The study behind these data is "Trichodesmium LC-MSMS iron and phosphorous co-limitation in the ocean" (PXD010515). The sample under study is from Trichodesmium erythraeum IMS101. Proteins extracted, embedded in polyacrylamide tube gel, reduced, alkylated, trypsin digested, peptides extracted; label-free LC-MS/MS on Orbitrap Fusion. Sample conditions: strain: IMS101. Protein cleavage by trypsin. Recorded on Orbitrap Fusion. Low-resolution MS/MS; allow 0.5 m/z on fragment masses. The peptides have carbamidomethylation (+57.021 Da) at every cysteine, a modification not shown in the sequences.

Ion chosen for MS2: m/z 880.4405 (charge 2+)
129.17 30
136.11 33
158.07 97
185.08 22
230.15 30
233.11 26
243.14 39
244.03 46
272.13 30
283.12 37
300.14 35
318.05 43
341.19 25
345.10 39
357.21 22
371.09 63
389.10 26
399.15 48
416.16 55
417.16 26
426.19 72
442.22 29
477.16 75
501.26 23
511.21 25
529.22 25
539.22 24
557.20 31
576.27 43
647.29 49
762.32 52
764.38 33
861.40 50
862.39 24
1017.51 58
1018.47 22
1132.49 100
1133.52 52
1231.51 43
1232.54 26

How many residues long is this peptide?
Its length is 17 residues.

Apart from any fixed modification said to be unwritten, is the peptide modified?
None to report.

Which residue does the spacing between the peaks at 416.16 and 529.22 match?
Here the gap is 113.06, a match for leucine or isoleucine (L/I) with its residue mass of 113.08.

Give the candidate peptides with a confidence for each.
ATQDLVDGVVDAVTNDK
Reliability: 0.99

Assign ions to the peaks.
477.16 y4; 576.27 y5; 647.29 y6; 762.32 y7; 861.40 y8; 1017.51 y10; 1132.49 y11; 1231.51 y12; 416.16 b4; 529.22 b5; 283.12 b3-H2O; 399.15 b4-NH3; 511.21 b5-H2O; 501.26 a5; 862.39 y8 iso1; 1018.47 y10 iso1; 1133.52 y11 iso1; 1232.54 y12 iso1

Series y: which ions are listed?
y4, y5, y6, y7, y8, y10, y11 and y12.

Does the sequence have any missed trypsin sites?
None were missed.

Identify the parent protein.
Phosphonate ABC transporter, periplasmic phosphonate-binding protein (Tery_4153, Q10X64), residues 208 to 224.

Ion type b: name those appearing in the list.
b4 and b5.